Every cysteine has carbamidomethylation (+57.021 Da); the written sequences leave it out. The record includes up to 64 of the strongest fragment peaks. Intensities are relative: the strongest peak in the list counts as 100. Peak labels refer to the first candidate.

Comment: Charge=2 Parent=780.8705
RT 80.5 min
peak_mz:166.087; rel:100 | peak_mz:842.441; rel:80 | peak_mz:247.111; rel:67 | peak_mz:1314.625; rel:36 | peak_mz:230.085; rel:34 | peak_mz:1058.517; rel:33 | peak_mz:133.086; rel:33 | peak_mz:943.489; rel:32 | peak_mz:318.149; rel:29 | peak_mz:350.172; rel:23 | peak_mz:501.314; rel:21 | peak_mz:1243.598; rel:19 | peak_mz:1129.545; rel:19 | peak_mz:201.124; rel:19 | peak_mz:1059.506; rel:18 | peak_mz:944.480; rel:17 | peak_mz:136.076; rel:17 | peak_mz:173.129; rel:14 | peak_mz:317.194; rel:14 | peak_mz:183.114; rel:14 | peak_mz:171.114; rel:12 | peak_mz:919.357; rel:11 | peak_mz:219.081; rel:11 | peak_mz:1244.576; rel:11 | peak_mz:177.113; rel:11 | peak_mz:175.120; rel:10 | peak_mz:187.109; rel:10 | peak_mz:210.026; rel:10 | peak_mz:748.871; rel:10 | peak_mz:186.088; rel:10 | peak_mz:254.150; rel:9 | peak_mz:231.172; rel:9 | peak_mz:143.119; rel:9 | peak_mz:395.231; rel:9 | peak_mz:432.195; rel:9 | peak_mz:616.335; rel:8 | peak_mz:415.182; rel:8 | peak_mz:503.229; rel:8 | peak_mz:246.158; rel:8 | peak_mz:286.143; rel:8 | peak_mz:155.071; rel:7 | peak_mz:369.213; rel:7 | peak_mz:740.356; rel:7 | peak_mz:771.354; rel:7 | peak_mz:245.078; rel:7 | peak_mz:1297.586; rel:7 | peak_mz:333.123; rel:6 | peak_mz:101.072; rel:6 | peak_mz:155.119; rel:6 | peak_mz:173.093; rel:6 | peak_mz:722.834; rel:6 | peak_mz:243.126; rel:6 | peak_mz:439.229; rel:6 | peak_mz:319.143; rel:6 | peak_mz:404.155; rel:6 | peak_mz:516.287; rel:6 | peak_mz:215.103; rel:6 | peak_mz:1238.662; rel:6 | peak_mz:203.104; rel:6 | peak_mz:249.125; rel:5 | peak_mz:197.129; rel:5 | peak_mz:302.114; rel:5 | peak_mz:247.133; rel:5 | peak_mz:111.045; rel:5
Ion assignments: y1 175.120 | y2 246.158 | y3 317.194 | y5 501.314 | y8 842.441 | y9 943.489 | y10 1058.517 | y11 1129.545 | y12 1243.598 | y13 1314.625 | b2 247.111 | b3 318.149 | b4 432.195 | b5 503.229 | y14-NH3(2+) 722.834 | b2-CH4SO 183.114 | b3-CH4SO 254.150 | b5-CH4SO 439.229 | b13-H2O 1297.586 | precursor-CH4SO(2+) 748.871 | int. AN 186.088 | int. M(ox)A 219.081 | int. ED 245.078 | int. M(ox)AN 333.123
Possible peptides: {"VM(ox)ANADTPEDALAAR": 0.99}
Elemental formula: C63H105N19O25S
Intensity explained: 48%
Stretches of unproven order: V1-M2, P8-D10, A11-L12

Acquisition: Sample species: Marchantia polymorpha. The protein sample was treated with trypsin for digestion. Acquisition details: instrument Q Exactive, fragmentation HCD.